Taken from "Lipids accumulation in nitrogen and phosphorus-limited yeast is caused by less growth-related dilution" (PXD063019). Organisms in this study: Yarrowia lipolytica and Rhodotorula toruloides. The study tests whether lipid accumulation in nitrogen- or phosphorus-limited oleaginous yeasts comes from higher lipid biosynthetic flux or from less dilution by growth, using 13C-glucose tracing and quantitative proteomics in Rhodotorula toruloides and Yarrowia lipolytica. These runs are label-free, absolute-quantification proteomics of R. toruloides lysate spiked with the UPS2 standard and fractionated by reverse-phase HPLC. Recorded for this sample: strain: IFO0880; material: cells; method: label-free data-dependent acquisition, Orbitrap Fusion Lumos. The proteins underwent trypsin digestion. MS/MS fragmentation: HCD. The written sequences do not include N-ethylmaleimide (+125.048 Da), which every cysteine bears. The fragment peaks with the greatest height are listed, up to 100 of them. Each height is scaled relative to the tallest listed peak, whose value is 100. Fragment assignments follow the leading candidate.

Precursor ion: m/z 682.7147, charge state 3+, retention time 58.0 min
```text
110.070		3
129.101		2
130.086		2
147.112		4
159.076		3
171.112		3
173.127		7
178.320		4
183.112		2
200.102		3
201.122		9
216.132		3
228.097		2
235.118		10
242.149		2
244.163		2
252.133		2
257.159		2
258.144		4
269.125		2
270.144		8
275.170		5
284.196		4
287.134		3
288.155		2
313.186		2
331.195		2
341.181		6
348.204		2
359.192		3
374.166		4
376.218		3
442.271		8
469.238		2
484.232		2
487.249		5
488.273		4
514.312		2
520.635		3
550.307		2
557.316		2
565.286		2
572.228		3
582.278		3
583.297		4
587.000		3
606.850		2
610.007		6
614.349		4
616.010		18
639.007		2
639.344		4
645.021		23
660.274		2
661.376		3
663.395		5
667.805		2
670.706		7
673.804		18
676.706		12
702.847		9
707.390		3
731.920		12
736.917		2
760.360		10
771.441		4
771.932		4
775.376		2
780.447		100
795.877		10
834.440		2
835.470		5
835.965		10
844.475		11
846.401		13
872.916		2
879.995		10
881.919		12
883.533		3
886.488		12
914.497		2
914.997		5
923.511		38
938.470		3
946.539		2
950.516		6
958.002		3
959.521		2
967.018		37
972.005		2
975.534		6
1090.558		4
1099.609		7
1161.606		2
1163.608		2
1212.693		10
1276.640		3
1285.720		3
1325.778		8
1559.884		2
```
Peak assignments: Imm-H (110.070); y1-H2O (129.101); y1-NH3 (130.086); y1 (147.112); int(SA) (159.076); a2 (173.127); b2-H2O (183.112); int(AQ) (200.102); b2 (201.122); int(PH) (235.118); y2-H2O (257.159); y2-NH3 (258.144); int(SAQ-H2O) (269.125); b3-H2O (270.144); y2 (275.170); int(SAQ) (287.134); b3 (288.155); a4 (331.195); b4-H2O (341.181); int(PHL) (348.204); b4 (359.192); int(SSAQ) (374.166); y7^2 (442.271); b5-H2O (469.238); b5 (487.249); y9^2 (550.307); y15^3 (587.000); y10^2 (606.850); y5 (614.349); y16^3 (616.010); y17^3 (645.021); y11^2 (663.395); precursor-H2O^3 (676.706); y12^2 (731.920); y13-H2O^2 (771.441); y13-NH3^2 (771.932); y13^2 (780.447); b8 (834.440); y14-H2O^2 (835.470); y14-NH3^2 (835.965); y14^2 (844.475); y15^2 (879.995); y7 (883.533); b16^2 (886.488); y16-H2O^2 (914.497); y16-NH3^2 (914.997); y16^2 (923.511); b17^2 (950.516); y17^2 (967.018); y9 (1099.609); b11 (1163.608); y10 (1212.693); y11 (1325.778); y13 (1559.884)
Top hit: LSSAQPHLLSELRPLEQK
Reliability: high
Modified residues: none
Monoisotopic mass: 2045.1269 Da
Precursor mass error: -2.3 ppm
Share of listed intensity explained: 71%
Cleavages seen: 13 of 17
Measured neutral mass: 2045.122 Da
Order not shown by the fragments: S10-E11, L12-R13, P14-E16